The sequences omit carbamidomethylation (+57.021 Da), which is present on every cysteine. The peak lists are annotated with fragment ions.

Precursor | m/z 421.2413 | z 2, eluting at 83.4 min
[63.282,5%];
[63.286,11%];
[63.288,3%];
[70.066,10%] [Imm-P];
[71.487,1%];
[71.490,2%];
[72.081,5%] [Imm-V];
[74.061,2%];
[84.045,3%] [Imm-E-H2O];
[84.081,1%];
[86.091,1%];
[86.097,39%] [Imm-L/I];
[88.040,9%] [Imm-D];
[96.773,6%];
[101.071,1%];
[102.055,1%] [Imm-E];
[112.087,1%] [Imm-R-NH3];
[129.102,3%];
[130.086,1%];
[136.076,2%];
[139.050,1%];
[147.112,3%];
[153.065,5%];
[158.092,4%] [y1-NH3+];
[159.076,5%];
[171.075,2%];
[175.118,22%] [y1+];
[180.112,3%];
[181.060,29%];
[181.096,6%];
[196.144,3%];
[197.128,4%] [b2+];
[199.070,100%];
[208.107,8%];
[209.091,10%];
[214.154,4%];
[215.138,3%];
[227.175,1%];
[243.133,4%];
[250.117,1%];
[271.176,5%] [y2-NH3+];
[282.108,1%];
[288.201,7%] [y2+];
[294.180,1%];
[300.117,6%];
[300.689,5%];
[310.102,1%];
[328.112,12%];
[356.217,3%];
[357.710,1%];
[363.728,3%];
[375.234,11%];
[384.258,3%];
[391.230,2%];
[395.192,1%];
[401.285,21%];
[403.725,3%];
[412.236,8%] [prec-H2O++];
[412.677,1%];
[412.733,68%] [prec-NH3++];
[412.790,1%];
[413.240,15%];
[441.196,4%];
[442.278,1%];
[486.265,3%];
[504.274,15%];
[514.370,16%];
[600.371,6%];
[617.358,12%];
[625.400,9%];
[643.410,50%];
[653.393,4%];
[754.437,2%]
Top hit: VPLEDLR
Posterior probability: 65%
Could also be: nothing close

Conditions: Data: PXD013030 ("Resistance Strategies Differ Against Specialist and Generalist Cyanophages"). Sample conditions: organism: Synechococcus; treatment: cyanophage infection. The digesting enzyme was trypsin. Peptides were fragmented with HCD and the spectra were recorded on Q Exactive.